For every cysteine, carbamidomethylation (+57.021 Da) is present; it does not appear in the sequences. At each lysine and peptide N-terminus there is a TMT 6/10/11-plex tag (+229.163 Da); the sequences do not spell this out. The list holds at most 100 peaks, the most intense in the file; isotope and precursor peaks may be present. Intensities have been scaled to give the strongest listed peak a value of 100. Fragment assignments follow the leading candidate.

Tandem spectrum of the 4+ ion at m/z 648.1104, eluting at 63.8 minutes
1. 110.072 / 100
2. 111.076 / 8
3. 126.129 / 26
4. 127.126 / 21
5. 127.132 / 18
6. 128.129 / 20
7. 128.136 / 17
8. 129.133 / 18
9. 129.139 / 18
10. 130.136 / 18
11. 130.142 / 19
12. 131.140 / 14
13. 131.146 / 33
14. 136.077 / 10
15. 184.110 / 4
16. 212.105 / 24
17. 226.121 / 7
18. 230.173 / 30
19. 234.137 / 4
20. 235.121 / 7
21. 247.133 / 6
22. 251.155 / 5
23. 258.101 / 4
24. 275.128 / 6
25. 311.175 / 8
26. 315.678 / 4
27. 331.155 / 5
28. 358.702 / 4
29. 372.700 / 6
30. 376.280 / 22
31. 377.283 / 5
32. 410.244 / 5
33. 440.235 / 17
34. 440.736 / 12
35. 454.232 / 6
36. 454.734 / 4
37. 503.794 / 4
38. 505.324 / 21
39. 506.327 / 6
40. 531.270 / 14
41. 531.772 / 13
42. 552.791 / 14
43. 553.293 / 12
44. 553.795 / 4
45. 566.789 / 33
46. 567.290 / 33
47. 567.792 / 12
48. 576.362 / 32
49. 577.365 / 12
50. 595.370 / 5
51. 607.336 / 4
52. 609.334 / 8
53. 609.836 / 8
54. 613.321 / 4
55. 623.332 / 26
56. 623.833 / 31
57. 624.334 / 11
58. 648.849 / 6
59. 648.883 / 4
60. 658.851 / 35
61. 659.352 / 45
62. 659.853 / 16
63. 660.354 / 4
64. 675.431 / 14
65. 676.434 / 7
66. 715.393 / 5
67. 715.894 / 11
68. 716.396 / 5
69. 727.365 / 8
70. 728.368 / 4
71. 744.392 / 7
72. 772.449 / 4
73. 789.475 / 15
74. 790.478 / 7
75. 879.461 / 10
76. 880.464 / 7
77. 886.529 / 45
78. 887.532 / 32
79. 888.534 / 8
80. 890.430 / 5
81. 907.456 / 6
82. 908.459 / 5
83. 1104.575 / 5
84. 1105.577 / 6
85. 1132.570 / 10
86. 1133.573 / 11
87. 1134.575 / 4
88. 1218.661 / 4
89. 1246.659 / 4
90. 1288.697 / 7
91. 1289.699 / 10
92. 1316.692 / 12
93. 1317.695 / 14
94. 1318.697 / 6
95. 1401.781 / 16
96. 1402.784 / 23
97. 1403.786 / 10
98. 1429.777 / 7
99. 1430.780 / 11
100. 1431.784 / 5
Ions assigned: 376.280 (y1), 505.324 (y2), 576.362 (y3), 675.431 (y4), 789.475 (y5), 886.529 (y6), 251.155 (b2^2), 315.678 (b3^2), 744.392 (b4), 372.700 (b4^2), 907.456 (b5), 454.232 (b5^2), 531.270 (b7^2), 1132.570 (b8), 566.789 (b8^2), 623.332 (b9^2), 1316.692 (b10), 658.851 (b10^2), 1429.777 (b11), 715.393 (b11^2), 772.449 (y5-NH3), 613.321 (b3-NH3), 727.365 (b4-NH3), 890.430 (b5-NH3), 716.396 (a4), 879.461 (a5), 1104.575 (a8), 1288.697 (a10), 1401.781 (a11), 184.110 (internal PN-CO), 212.105 (internal PN), 226.121 (internal PGA), 235.121 (internal HP), 247.133 (internal HH-CO), 275.128 (internal HH), 311.175 (internal PNV), 410.244 (internal PGAIA), 110.072 (immonium H), 136.077 (immonium Y), 230.173 (whole tag), 126.129 (reporter ion), 127.126 (reporter ion), 127.132 (reporter ion), 128.129 (reporter ion), 128.136 (reporter ion), 129.133 (reporter ion), 129.139 (reporter ion), 130.136 (reporter ion), 130.142 (reporter ion), 131.140 (reporter ion), 131.146 (reporter ion), 111.076 (immonium H M+1), 377.283 (y1 M+1), 454.734 (b5^2 M+1), 506.327 (y2 M+1), 531.772 (b7^2 M+1), 567.290 (b8^2 M+1), 567.792 (b8^2 M+2), 577.365 (y3 M+1), 623.833 (b9^2 M+1), 624.334 (b9^2 M+2), 659.352 (b10^2 M+1), 659.853 (b10^2 M+2), 660.354 (b10^2 M+3), 676.434 (y4 M+1), 728.368 (b4-NH3 M+1), 790.478 (y5 M+1), 880.464 (a5 M+1), 887.532 (y6 M+1), 888.534 (y6 M+2), 908.459 (b5 M+1), 1105.577 (a8 M+1), 1133.573 (b8 M+1), 1134.575 (b8 M+2), 1289.699 (a10 M+1), 1317.695 (b10 M+1), 1318.697 (b10 M+2), 1402.784 (a11 M+1), 1403.786 (a11 M+2), 1430.780 (b11 M+1), 1431.784 (b11 M+2)
Best candidate: RDQ[+0.9840]NYPGAIAIHHPNVAEK
Probability correct: 99%
Formula: C109[13C]8H183N31[15N]2O33 | Mass error: +10.0 ppm | Explained intensity: 90% | Protein match: Protease 1 (P15636) | Location: 342-360 | Neutral mass: 2588.412 Da | Residues the ladder does not order: R1-D2, P6-G7

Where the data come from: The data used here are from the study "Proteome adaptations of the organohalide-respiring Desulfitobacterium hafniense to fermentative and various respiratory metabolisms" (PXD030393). Organism of origin: Desulfitobacterium hafniense DCB-2. The sample: strain: DCB-2; material: cells; extract: OFF-Gel peptide fraction; fraction: 07. Digested with trypsin. These are HCD spectra acquired on Orbitrap Fusion Lumos.